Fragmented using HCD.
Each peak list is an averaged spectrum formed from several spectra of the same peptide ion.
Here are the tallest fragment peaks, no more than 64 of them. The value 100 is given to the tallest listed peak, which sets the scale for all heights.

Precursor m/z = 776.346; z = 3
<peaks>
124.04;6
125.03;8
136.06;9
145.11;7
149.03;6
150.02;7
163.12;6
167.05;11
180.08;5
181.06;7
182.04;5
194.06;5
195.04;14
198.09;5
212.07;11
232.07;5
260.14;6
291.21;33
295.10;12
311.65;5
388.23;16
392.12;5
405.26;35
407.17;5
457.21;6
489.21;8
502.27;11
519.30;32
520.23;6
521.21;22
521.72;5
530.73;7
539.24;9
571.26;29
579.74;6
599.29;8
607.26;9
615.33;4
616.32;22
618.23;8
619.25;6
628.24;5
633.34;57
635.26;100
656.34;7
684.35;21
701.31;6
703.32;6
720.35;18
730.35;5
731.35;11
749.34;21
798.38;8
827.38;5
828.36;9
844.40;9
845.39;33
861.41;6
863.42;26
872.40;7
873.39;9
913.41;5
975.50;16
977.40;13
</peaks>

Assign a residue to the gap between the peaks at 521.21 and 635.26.
The residue mass of asparagine (N) is 114.04, which matches the gap of 114.05.

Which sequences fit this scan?
[iTRAQ4plex]-DM[Oxidation]NNINDM[Oxidation]NNINDNNNK[iTRAQ4plex]
Confidence: firm

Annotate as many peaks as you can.
145.11: whole tag, 260.14: b1, 291.21: y1, 388.23: y2-NH3, 405.26: y2, 407.17: b2, 457.21: b3-CH4SO, 489.21: int M[Oxidation]NNI, 502.27: y3-NH3, 519.30: y3, 521.21: b3, 571.26: b4-CH4SO, 607.26: a4, 615.33: y4-H2O, 616.32: y4-NH3, 618.23: b4-NH3, 633.34: y4, 635.26: b4, 684.35: b5-CH4SO, 731.35: y5-NH3, 798.38: b6-CH4SO, 913.41: b7-CH4SO, 975.50: y7